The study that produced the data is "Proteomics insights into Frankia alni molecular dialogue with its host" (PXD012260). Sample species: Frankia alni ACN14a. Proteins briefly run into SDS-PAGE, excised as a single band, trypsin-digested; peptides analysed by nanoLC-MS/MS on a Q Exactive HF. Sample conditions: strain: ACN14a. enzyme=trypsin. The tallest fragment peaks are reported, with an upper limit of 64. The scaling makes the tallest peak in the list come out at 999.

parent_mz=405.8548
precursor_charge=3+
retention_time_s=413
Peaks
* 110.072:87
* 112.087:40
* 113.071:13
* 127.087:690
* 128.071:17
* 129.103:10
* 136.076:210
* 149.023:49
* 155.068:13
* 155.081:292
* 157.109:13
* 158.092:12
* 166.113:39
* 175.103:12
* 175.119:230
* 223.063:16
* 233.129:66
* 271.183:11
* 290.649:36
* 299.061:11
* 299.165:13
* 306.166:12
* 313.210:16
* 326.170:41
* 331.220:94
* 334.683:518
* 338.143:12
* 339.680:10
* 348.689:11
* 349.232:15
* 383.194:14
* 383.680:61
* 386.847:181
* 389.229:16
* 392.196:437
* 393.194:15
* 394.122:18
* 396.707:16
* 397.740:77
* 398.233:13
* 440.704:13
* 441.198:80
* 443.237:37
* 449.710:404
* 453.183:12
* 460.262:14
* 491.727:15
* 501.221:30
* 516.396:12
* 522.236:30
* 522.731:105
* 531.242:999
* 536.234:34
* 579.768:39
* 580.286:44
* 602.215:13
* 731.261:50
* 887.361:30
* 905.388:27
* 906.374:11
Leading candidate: GPYDDAHERR (confident, 99%)
Molecular formula: C50H74N18O18; Bond coverage: 9 of 9
Peaks accounted for: 531.242 y8^2 | 127.087 a2 | 334.683 y5^2 | 392.196 y6^2 | 449.710 y7^2 | 155.081 b2 | 175.119 y1 | 136.076 imm Y | 386.847 y9^3 | 522.731 y8-NH3^2 | 331.220 y2 | 110.072 imm H | 441.198 y7-NH3^2 | 383.680 y6-NH3^2 | 326.170 y5-NH3^2 | 112.087 imm R-NH3 | 166.113 y2^2 | 579.768 y9^2 | 443.237 y3-NH3 | 290.649 y4-NH3^2 | 522.236 y8-H2O^2 | 394.122 int YDD | 313.210 y2-H2O | 383.194 y6-H2O^2 | 460.262 y3 | 299.165 y4^2 | 440.704 y7-H2O^2 | 157.109 y1-H2O | 158.092 y1-NH3 | 338.143 int AHE